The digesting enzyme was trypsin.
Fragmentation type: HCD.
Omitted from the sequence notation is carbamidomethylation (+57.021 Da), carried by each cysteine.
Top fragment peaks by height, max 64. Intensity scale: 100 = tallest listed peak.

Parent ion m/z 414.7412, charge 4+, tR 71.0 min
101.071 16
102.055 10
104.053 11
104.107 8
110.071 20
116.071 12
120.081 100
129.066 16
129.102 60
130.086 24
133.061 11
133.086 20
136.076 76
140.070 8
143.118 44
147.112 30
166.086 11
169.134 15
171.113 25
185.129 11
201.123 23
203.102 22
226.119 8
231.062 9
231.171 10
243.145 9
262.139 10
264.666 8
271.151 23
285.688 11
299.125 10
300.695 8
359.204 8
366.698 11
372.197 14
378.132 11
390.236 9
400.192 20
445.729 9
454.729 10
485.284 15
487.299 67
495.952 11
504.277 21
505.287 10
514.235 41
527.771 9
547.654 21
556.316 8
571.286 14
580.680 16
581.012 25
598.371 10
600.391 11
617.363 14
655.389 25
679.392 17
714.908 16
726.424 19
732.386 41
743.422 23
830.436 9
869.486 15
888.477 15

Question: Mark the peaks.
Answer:
- 147.11: y1 +K
- 262.14: y2 +D
- 390.24: y3 +K
- 504.28: y4 +N
- 617.36: y5 +I
- 732.39: y6 +D
- 366.70: y6 2+
- 888.48: y8 +GV
- 679.39: y12 2+
- 714.91: y13 2+ +A
- 743.42: y14 2+ +G
- 495.95: y14 3+
- 171.11: b2 +VA
- 655.39: b7
- 129.10: y1-H2O
- 130.09: y1-NH3
- 143.12: a2
- 372.20: int. GASR

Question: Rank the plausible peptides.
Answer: VAGASRIIGVDINKDK 99%

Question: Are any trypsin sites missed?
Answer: 2, located after R6 and K14.

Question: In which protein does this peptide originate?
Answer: Alcohol dehydrogenase class-3 (ADH5, P11766), residues 213 to 228.